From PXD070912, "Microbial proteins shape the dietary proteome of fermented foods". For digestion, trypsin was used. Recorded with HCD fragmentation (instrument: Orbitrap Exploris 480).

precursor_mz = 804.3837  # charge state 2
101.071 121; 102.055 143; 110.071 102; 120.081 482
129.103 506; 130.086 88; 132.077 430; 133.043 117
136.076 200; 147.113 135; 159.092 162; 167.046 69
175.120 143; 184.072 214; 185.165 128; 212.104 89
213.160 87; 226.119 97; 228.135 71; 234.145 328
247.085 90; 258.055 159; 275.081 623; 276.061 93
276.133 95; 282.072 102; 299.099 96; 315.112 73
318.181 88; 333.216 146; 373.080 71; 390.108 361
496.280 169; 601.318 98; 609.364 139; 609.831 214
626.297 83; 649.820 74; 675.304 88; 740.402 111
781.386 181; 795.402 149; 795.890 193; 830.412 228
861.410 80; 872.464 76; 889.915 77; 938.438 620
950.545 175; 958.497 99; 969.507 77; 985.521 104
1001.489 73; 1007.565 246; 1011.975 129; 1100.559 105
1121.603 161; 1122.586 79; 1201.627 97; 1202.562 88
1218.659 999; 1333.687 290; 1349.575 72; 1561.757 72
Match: NC(cam)DPNGPLMLYVSK
ID confidence: confident
Formula: C69H110N18O22S2; Matched intensity: 50%; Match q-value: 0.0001; Observed mass: 1606.753 Da
Interpreted peaks:
101.071 121 [unknown]; 102.055 143 [unknown]; 110.071 102 [unknown]; 120.081 482 [unknown]
129.103 506 [y_1-H2O+]; 130.086 88 [y_1-NH3+]; 132.077 430 [unknown]; 133.043 117 [imm C(cam)]
136.076 200 [imm Y]; 147.113 135 [y_1+]; 159.092 162 [unknown]; 167.046 69 [unknown]
175.120 143 [unknown]; 184.072 214 [unknown]; 185.165 128 [unknown]; 212.104 89 [int PN]
213.160 87 [unknown]; 226.119 97 [unknown]; 228.135 71 [unknown]; 234.145 328 [y_2+]
247.085 90 [a_2+]; 258.055 159 [b_2-NH3+]; 275.081 623 [b_2+]; 276.061 93 [unknown]
276.133 95 [unknown]; 282.072 102 [unknown]; 299.099 96 [unknown]; 315.112 73 [unknown]
318.181 88 [unknown]; 333.216 146 [y_3+]; 373.080 71 [b_3-NH3+]; 390.108 361 [b_3+]
496.280 169 [y_4+]; 601.318 98 [y_11-NH3++]; 609.364 139 [y_5+]; 609.831 214 [y_11++]
626.297 83 [unknown]; 649.820 74 [unknown]; 675.304 88 [unknown]; 740.402 111 [y_6+]
781.386 181 [unknown]; 795.402 149 [unknown]; 795.890 193 [unknown]; 830.412 228 [unknown]
861.410 80 [unknown]; 872.464 76 [unknown]; 889.915 77 [unknown]; 938.438 620 [unknown]
950.545 175 [y_8+]; 958.497 99 [unknown]; 969.507 77 [unknown]; 985.521 104 [unknown]
1001.489 73 [unknown]; 1007.565 246 [y_9+]; 1011.975 129 [unknown]; 1100.559 105 [unknown]
1121.603 161 [y_10+]; 1122.586 79 [unknown]; 1201.627 97 [y_11-NH3+]; 1202.562 88 [unknown]
1218.659 999 [y_11+]; 1333.687 290 [y_12+]; 1349.575 72 [unknown]; 1561.757 72 [unknown]